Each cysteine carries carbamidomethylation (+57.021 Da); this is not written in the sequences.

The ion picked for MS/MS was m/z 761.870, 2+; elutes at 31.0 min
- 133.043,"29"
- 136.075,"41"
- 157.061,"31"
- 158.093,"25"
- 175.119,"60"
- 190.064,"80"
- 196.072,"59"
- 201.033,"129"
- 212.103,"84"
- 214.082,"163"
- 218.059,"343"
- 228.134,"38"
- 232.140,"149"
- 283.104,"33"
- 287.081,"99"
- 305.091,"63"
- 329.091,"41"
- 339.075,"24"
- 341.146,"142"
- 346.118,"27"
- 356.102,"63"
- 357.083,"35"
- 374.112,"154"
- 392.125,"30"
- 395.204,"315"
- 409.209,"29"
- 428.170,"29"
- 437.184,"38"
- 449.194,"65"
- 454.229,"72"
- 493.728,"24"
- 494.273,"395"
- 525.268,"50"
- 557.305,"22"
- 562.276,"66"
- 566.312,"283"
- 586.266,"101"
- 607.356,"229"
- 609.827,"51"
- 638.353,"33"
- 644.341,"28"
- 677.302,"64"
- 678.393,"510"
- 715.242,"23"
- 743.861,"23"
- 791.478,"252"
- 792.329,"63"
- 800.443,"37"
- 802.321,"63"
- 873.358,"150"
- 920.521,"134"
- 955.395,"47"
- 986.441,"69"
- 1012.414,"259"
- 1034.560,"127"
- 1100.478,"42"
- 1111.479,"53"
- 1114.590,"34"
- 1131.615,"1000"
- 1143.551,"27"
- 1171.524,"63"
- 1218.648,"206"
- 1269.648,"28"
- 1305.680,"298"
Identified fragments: 175.119 = y1, 232.140 = y2, 395.204 = y3, 494.273 = y4, 607.356 = y5, 678.393 = y6, 791.478 = y7, 920.521 = y8, 1034.560 = y9, 1131.615 = y10, 566.312 = y10 2+, 1218.648 = y11, 609.827 = y11 2+, 1305.680 = y12, 218.059 = b2, 305.091 = b3, 392.125 = b4, 158.093 = y1-NH3, 1114.590 = y10-NH3, 557.305 = y10-H2O 2+, 644.341 = y12-H2O 2+, 287.081 = b3-H2O, 374.112 = b4-H2O, 715.242 = b7-NH3, 190.064 = a2, 212.103 = int PN, 341.146 = int PNE, 454.229 = int PNEI, 525.268 = int PNEIA, 638.353 = int PNEIAI, 133.043 = immonium C(cam), 136.075 = immonium Y
ID: GCSSPNEIAIVYGR
Estimated probability: 99%
Close rivals: -
Molecular formula: C64H103N19O22S | Share of listed intensity explained: 73% | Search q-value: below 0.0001 | Protein's organism: Nezara viridula
Another precursor seems to contribute: REEEEEALNAVGYDDIGGCR [z=3] - 449.194 = y4, 562.276 = y5, 677.302 = y6, 792.329 = y7, 802.321 = b6, 873.358 = b7, 955.395 = y8, 986.441 = b8, 1012.414 = y9, 1111.479 = y10, 1171.524 = b10

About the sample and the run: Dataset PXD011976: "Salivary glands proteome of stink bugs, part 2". Taxonomy: Nezara viridula. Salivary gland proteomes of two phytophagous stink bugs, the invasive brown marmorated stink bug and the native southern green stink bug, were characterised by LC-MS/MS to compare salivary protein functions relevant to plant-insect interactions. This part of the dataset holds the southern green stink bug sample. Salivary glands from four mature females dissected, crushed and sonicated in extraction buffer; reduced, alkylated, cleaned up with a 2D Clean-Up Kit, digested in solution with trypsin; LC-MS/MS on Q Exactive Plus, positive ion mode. Digestion was done with trypsin. Instrument: Q Exactive Plus.